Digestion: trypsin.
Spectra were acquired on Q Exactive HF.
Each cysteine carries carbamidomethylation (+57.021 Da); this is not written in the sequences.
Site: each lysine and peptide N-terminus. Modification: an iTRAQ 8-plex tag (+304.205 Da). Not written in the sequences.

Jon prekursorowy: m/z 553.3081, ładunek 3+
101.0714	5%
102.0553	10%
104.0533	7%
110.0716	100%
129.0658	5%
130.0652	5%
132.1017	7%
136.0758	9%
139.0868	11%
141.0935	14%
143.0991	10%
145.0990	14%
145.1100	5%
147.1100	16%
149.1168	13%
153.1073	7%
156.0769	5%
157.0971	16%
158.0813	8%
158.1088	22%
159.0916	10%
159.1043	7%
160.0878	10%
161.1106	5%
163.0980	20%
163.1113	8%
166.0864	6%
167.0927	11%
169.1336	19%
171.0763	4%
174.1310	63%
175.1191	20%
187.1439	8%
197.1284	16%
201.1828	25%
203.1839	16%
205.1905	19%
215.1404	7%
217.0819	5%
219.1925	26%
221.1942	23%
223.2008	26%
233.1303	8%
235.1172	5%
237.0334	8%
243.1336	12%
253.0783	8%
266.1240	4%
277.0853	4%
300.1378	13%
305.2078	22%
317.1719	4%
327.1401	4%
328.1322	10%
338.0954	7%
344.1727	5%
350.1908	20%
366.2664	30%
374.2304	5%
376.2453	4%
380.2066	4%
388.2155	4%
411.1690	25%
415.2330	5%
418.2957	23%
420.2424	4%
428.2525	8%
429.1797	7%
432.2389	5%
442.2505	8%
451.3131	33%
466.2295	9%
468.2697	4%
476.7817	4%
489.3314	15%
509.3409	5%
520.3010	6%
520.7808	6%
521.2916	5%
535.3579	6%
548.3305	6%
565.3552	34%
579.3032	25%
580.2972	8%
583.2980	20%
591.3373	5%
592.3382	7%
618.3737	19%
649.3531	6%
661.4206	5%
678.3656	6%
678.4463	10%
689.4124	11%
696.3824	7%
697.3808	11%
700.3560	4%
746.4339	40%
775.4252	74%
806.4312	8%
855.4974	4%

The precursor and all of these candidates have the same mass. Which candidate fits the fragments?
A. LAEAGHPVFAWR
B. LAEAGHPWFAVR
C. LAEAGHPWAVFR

Final answer: A, LAEAGHPVFAWR. Matching the b and y ions to the spectrum gives 13 for A, 11 for B and 11 for C.

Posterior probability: 99%
Fragment annotation:
175.1191	y1
432.2389	y3
579.3032	y4
678.3656	y5
775.4252	y6
388.2155	y6++
520.7808	y9++
418.2957	b1
489.3314	b2
618.3737	b3
689.4124	b4
746.4339	b5
442.2505	b6++
344.1727	y2-NH3
661.4206	a4
266.1240	internal AGH
415.2330	internal PVFA
102.0553	immonium E
110.0716	immonium H
159.0916	immonium W